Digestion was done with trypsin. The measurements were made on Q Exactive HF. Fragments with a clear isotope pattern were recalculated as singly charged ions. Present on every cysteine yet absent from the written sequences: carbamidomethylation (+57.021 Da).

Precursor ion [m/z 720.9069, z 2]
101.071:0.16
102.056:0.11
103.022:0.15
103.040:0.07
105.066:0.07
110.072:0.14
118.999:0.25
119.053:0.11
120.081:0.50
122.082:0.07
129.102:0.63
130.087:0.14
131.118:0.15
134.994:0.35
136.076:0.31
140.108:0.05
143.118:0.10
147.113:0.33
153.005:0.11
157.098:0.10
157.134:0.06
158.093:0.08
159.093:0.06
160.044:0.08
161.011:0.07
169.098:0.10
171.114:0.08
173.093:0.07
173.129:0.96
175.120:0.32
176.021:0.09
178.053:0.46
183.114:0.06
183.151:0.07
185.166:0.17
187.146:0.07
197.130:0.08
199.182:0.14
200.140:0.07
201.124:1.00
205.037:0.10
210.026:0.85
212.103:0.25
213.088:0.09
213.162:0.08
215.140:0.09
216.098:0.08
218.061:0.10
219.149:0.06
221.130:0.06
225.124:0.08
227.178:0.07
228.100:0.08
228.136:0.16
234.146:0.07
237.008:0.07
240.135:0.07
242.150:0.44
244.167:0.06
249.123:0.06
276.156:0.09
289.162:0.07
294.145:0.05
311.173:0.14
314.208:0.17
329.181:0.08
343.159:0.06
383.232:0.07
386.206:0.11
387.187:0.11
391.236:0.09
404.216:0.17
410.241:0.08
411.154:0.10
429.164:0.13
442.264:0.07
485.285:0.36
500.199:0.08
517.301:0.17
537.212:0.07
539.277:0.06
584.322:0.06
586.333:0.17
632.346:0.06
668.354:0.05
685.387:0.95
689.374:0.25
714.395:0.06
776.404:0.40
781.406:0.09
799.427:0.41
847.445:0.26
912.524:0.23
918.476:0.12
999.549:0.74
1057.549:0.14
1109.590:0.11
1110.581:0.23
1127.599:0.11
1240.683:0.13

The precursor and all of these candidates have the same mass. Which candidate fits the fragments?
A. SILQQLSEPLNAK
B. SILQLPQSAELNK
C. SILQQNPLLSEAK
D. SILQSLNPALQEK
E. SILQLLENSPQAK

Option D, SILQSLNPALQEK. Looking at matched b and y ions, we get 7 for A, 7 for B, 8 for C, 13 for D and 8 for E.

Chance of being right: 0.99
Annotation: 101.07 [imm. Q]; 102.06 [imm. E]; 129.10 [y1-H2O]; 130.09 [y1-NH3]; 147.11 [y1]; 173.13 [a2]; 183.11 [b2-H2O]; 201.12 [b2]; 276.16 [y2]; 311.17 [int. LQS-H2O]; 314.21 [b3]; 329.18 [int. LQS]; 386.21 [y3-H2O]; 387.19 [y3-NH3]; 404.22 [y3]; 410.24 [int. PALQ]; 442.26 [b4]; 517.30 [y4]; 668.35 [y6-NH3]; 685.39 [y6]; 781.41 [y7-H2O]; 799.43 [y7]; 912.52 [y8]; 999.55 [y9]; 1109.59 [y10-H2O]; 1110.58 [y10-NH3]; 1127.60 [y10]; 1240.68 [y11]